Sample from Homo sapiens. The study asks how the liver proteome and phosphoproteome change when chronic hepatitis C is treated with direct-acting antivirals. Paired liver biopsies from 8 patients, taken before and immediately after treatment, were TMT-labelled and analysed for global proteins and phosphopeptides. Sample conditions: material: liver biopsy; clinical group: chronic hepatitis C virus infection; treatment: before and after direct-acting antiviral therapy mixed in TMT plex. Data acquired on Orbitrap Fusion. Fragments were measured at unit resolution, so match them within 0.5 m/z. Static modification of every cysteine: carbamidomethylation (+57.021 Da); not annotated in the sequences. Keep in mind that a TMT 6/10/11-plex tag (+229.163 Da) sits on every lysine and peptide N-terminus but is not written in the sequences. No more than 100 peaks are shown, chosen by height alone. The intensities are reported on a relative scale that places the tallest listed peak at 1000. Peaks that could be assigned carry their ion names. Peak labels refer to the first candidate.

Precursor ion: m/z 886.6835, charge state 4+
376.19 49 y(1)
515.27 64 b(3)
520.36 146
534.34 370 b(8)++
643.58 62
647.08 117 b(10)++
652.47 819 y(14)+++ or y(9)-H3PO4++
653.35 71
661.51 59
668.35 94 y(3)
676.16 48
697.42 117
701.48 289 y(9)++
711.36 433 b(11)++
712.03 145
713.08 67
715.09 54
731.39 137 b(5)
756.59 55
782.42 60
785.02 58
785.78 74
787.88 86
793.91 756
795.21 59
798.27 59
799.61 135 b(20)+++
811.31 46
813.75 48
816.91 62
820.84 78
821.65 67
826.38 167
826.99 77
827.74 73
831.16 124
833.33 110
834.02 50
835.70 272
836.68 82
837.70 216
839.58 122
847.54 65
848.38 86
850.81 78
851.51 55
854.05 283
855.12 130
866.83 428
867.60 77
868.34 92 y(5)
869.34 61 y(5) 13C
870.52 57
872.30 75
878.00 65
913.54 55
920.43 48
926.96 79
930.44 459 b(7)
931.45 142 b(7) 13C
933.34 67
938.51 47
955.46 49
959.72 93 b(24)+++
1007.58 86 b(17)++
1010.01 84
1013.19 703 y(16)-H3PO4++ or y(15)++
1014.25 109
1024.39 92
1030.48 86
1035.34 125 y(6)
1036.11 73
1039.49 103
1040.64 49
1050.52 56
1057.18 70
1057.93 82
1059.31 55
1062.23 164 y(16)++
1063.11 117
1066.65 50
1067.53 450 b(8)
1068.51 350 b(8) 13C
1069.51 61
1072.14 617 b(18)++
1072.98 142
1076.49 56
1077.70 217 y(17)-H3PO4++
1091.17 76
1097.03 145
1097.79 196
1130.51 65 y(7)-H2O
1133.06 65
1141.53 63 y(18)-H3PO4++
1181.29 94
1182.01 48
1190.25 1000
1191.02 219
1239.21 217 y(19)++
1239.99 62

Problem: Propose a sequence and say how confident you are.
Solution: LTASEQAHPQEPAESAHEPRLS[Phospho]AEYEK (98%)

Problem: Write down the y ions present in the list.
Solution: y1, y3, y5, y6, y9, y16 and y19.